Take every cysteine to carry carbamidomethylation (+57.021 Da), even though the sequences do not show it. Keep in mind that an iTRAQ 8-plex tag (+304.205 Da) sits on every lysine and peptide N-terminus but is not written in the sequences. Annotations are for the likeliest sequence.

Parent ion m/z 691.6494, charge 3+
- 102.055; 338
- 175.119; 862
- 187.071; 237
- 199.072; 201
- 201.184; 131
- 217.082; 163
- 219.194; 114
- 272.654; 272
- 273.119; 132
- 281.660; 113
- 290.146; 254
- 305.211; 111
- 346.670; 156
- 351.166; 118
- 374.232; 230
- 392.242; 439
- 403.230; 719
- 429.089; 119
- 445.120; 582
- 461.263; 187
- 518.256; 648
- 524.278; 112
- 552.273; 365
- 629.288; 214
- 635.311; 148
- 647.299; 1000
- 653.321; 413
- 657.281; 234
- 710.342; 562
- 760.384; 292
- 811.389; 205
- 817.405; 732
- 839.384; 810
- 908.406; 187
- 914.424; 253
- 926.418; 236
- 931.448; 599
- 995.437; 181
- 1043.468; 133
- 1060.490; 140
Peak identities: 175.12 y(1) +R, 290.15 y(2) +D, 403.23 y(3) +I, 518.26 y(4) +D, 647.30 y(5) +E, 760.38 y(6) +L, 817.41 y(7) +G, 931.45 y(8) +N, 1060.49 y(9) +E, 392.24 b(1) +S, 552.27 b(2) +C, 653.32 b(3) +T, 710.34 b(4) +G, 839.38 b(5) +E, 926.42 b(6) +S, 273.12 y(2)-NH3, 629.29 y(5)-H2O, 914.42 y(8)-NH3, 1043.47 y(9)-NH3, 635.31 b(3)-H2O, 908.41 b(6)-H2O, 995.44 b(7)-H2O, 524.28 a(2), 811.39 a(5), 187.07 GE internal, 199.07 ES-H2O internal, 217.08 ES internal, 102.06 imm. E, 305.21 cleaved tag
Peptide call: SCTGESSENGLEDIDR
Est. probability: 99%
Could also be: none in contention
Modifications: only the fixed ones | Calculated mass: 2071.9271 Da | Explained intensity: 83% | Bond coverage: 15 of 15 | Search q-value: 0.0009 | Measured neutral mass: 2071.926 Da | Order not shown by the fragments: none

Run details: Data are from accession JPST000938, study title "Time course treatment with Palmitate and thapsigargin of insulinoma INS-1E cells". The sample was obtained from Rattus rattus. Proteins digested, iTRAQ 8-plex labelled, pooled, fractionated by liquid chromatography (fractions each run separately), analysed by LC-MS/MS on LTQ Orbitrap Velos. Sample details: material: INS-1E insulinoma cells; strain: INS-1E. The protease used was trypsin. These are HCD spectra acquired on LTQ Orbitrap Velos.